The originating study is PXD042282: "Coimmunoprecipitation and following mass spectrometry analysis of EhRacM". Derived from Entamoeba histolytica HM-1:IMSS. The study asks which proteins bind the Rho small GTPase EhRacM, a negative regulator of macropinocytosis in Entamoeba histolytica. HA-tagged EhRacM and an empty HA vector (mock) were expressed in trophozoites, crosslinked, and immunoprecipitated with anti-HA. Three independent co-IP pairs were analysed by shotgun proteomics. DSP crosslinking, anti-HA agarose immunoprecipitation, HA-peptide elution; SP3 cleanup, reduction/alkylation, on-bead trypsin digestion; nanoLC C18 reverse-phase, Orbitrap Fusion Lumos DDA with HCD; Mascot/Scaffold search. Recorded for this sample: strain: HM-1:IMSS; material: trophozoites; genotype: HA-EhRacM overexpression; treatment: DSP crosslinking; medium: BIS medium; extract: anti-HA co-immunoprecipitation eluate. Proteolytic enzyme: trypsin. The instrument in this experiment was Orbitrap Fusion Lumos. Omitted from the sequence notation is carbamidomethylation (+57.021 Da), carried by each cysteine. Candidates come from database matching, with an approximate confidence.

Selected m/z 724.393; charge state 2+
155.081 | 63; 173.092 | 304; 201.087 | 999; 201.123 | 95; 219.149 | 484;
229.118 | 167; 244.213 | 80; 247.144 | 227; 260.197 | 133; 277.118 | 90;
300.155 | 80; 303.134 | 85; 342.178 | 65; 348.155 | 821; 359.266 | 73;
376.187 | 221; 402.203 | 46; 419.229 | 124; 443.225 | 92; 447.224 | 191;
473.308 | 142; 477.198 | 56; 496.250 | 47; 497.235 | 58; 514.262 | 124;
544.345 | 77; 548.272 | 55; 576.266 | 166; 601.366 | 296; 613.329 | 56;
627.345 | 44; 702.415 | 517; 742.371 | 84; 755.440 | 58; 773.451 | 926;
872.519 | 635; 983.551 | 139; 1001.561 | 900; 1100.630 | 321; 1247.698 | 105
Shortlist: {"AEFVEVATGANVLK": "99%"}
Modifications: none
Chemical formula: C65H106N16O21
Share of listed intensity explained: 91%
Bond coverage: 11 of 13
Neutral mass: 1446.771 Da
Stretches of unproven order: A1-E2, L13-K14
Interpreted peaks: 201.087 b2, 773.451 y8, 1001.561 y10, 348.155 b3, 872.519 y9, 702.415 y7, 219.149 int FV-CO, 1100.630 y11, 173.092 a2, 601.366 y6, 247.144 int FV, 376.187 int EFV, 447.224 b4, 229.118 int VE, 576.266 b5, 473.308 y4, 983.551 y10-H2O, 260.197 y2, 419.229 a4, 1247.698 y12, 201.123 int VE-CO, 277.118 int EF, 300.155 int EVA, 544.345 y5, 359.266 y3, 342.178 int GANV, 755.440 y8-H2O, 548.272 a5